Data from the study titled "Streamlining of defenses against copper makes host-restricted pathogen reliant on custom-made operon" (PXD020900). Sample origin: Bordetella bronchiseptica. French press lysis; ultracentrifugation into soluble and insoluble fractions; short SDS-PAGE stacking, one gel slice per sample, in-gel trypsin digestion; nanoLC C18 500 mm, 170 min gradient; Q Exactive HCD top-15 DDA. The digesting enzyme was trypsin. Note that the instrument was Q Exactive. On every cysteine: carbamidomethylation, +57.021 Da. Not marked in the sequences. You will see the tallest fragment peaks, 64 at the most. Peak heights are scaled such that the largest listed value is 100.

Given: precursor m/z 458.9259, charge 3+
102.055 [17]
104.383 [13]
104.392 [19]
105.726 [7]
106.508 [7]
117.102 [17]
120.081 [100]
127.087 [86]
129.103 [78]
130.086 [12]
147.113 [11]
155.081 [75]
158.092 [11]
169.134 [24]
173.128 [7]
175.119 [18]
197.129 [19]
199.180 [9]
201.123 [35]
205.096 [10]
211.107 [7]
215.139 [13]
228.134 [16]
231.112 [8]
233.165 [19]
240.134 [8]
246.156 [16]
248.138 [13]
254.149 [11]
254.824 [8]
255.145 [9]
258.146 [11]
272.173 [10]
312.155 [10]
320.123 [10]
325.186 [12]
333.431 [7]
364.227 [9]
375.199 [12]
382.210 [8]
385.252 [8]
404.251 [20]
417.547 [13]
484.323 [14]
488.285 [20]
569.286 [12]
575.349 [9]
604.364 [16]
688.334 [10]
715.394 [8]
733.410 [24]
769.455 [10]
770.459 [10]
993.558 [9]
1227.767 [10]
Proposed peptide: GPVQFIESLKEK
Confidence in the match: 99%
Molecular formula: C63H103N15O19
Theoretical neutral mass: 1373.7555 Da
Mass error: +0.3 ppm
Explained intensity: 63%
Bonds covered: 7 of 11
Taxon: Bordetella bronchiseptica
Order not fixed by the main ion series: G1-P2, F5-I6, S8-L9, K10-E11
Peak annotations:
102.055 [17] "E immonium"
104.383 [13] "none"
104.392 [19] "none"
105.726 [7] "none"
106.508 [7] "none"
117.102 [17] "none"
120.081 [100] "F immonium"
127.087 [86] "a2"
129.103 [78] "y1-H2O"
130.086 [12] "y1-NH3"
147.113 [11] "y1"
155.081 [75] "b2"
158.092 [11] "none"
169.134 [24] "int. PV-CO"
173.128 [7] "int. SL-CO"
175.119 [18] "none"
197.129 [19] "int. PV"
199.180 [9] "none"
201.123 [35] "int. SL"
205.096 [10] "none"
211.107 [7] "none"
215.139 [13] "none"
228.134 [16] "int. VQ"
231.112 [8] "none"
233.165 [19] "none"
240.134 [8] "none"
246.156 [16] "none"
248.138 [13] "none"
254.149 [11] "b3"
254.824 [8] "none"
255.145 [9] "none"
258.146 [11] "y2-H2O"
272.173 [10] "none"
312.155 [10] "none"
320.123 [10] "none"
325.186 [12] "int. PVQ"
333.431 [7] "none"
364.227 [9] "none"
375.199 [12] "none"
382.210 [8] "b4"
385.252 [8] "none"
404.251 [20] "y3"
417.547 [13] "none"
484.323 [14] "none"
488.285 [20] "y8-H2O(2+)"
569.286 [12] "none"
575.349 [9] "none"
604.364 [16] "y5"
688.334 [10] "none"
715.394 [8] "y6-H2O"
733.410 [24] "y6"
769.455 [10] "none"
770.459 [10] "none"
993.558 [9] "y8"
1227.767 [10] "none"